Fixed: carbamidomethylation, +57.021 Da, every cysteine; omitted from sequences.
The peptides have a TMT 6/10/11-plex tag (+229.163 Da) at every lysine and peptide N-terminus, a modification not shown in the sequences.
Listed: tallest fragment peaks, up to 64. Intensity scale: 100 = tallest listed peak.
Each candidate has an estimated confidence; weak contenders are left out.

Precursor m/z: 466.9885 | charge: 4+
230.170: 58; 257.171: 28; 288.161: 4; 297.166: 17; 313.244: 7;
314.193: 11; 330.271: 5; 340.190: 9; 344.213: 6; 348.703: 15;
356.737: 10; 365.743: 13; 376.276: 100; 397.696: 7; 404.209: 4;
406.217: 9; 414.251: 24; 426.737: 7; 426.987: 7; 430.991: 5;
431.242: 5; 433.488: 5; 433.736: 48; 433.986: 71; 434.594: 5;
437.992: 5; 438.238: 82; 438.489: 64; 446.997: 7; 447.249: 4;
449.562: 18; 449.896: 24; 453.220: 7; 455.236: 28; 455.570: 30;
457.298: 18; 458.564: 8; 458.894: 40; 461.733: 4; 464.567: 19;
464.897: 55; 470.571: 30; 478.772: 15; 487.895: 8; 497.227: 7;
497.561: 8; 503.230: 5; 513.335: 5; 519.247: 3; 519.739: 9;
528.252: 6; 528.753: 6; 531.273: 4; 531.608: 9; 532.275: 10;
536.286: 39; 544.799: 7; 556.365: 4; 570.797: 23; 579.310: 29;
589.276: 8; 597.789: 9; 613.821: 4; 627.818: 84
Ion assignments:
  230.170 whole tag
  257.171 y2++
  314.193 y3++
  344.213 b1
  348.703 y4-H3PO4++
  356.737 b4++
  376.276 y1
  397.696 y4++
  406.217 y5-H3PO4++
  414.251 b5++
  457.298 b2
  478.772 b6++
  497.227 b10+++
  497.561 b10+++ M+1
  513.335 y2
  528.252 y7-H3PO4++
  528.753 y7-H3PO4++ M+1
  536.286 b7++
  556.365 b3
  570.797 b8-H3PO4++
  627.818 b9-H3PO4++
Best hit: NIVRDEDS[+79.9663]NHK
Estimated confidence: 99%
Modifications: phosphorylation on S8
Molecular formula: C69[13C]8H128N21[15N]2O28P
Monoisotopic mass: 1863.9246 Da
Bonds covered: 10 of 10
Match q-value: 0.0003
Residues the ladder does not order: none

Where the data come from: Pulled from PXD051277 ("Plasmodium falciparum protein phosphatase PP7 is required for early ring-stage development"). In terms of species, the sample is from Plasmodium falciparum 3D7. The study examines the role of the calcium-dependent phosphatase PP7 in asexual blood-stage Plasmodium falciparum using a rapamycin-inducible DiCre gene disruption line. Schizonts from vehicle (DMSO) and rapamycin-treated PP7-HA:loxP parasites (five replicates each) were pooled into one TMT10plex set for phosphoproteomics, so each run mixes both conditions. Sample details: strain: 3D7 DiCre PP7-HA:loxP; material: schizonts (saponin-lysed parasite pellet); medium: RPMI 1640 with Albumax II in human erythrocytes; extract: SMOAC phosphopeptide enrichment, basic reversed-phase fractionation; tmt channels: vehicle (DMSO) vs rapamycin-induced PP7 disruption, 5 each; fraction: fraction 4. Digestion protease: trypsin. MS/MS on Orbitrap Eclipse, fragmentation by CID.